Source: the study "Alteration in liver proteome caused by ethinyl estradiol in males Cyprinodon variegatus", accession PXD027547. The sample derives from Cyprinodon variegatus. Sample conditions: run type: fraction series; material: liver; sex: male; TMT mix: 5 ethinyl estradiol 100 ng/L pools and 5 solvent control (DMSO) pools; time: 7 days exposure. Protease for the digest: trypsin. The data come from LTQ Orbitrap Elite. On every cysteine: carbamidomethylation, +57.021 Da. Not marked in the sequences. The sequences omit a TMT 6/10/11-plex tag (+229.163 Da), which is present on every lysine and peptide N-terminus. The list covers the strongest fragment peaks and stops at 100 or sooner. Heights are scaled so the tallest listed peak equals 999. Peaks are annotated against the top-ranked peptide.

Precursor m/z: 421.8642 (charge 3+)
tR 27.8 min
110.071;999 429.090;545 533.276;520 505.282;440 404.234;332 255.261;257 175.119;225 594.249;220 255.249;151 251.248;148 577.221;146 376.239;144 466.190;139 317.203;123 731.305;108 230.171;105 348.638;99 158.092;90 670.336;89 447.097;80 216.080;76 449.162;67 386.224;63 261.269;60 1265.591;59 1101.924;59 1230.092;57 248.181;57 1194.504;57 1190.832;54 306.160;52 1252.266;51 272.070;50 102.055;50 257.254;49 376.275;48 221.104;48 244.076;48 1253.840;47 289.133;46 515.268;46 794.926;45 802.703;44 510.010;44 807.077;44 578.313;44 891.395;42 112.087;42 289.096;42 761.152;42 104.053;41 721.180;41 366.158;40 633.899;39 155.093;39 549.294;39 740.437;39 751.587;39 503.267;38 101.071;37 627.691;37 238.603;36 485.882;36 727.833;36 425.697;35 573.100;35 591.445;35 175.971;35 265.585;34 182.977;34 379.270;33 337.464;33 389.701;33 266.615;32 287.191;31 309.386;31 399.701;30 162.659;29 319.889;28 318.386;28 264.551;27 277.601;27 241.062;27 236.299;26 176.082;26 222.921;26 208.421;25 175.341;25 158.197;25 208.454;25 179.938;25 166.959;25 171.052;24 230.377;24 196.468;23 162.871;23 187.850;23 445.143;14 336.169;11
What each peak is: 101.071 = imm Q | 102.055 = imm E | 104.053 = imm M | 110.071 = imm H | 112.087 = imm R-NH3 | 158.092 = y1-NH3 | 175.119 = y1 | 230.171 = tag ion | 289.096 = int. QC | 289.133 = y2-NH3 | 306.160 = y2 | 317.203 = b1 | 366.158 = y5²⁺ | 376.239 = a2 | 386.224 = b2-H2O | 399.701 = b5²⁺ | 404.234 = b2 | 449.162 = y3-NH3 | 466.190 = y3 | 505.282 = a3 | 515.268 = b3-H2O | 533.276 = b3 | 577.221 = y4-NH3 | 594.249 = y4 | 670.336 = b4 | 731.305 = y5
Top candidate: SSEHQCMR
Assignment confidence: 99%
Modifications: only the fixed ones
Elemental formula: C46[13C]4H83N16[15N]O17S2
Monoisotopic mass: 1262.5699 Da
Protein: Histamine N-methyltransferase (A0A3Q2DD94)
Protein positions: 27-34
Measured neutral mass: 1262.571 Da